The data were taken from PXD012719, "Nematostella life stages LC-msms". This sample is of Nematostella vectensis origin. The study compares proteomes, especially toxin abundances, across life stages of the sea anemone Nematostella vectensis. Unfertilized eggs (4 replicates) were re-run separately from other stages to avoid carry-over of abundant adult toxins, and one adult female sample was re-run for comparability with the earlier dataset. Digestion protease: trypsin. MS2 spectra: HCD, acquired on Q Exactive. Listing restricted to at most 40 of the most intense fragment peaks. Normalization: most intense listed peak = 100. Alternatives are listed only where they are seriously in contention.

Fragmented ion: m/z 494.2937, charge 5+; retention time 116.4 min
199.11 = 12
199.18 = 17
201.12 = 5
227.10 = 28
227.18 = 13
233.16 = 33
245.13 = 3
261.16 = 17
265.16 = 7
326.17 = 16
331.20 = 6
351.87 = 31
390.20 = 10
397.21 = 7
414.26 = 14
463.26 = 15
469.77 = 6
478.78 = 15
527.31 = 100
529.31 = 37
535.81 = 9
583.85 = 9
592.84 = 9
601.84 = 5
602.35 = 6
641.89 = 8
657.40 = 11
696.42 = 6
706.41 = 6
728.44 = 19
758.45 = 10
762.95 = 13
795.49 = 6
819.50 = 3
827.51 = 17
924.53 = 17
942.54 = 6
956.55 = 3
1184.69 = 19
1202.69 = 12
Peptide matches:
  FLEVLRPFISVLPEVAKPERK 99%
Modifications: none; Molecular formula: C117H191N29O29; Monoisotopic mass: 2466.4363 Da; Mass error: -1.7 ppm; Backbone bonds with an ion: 12 of 20; Protein match: Translocon Sec61/SecY plug domain-containing protein (NEMVEDRAFT_v1g190623, A7SJW4); Location: 5-25; Observed mass: 2466.432 Da; Stretches of unproven order: F1-L2, V4-L5, P7-S10, P18-K21
Peak labels: int. PE-CO (199.11) | int. IS (201.12) | int. PE (227.10) | a2 (233.16) | int. PF (245.13) | b2 (261.16) | y4^2 (265.16) | int. PEV (326.17) | y9^3 (351.87) | b3 (390.20) | int. PEVA (397.21) | y7^2 (414.26) | y8-H2O^2 (469.77) | y8^2 (478.78) | y9^2 (527.31) | y4 (529.31) | y10^2 (583.85) | b10-H2O^2 (592.84) | b10^2 (601.84) | b5 (602.35) | y5 (657.40) | y6 (728.44) | b6 (758.45) | y7 (827.51) | y8 (956.55) | b10-H2O (1184.69) | b10 (1202.69)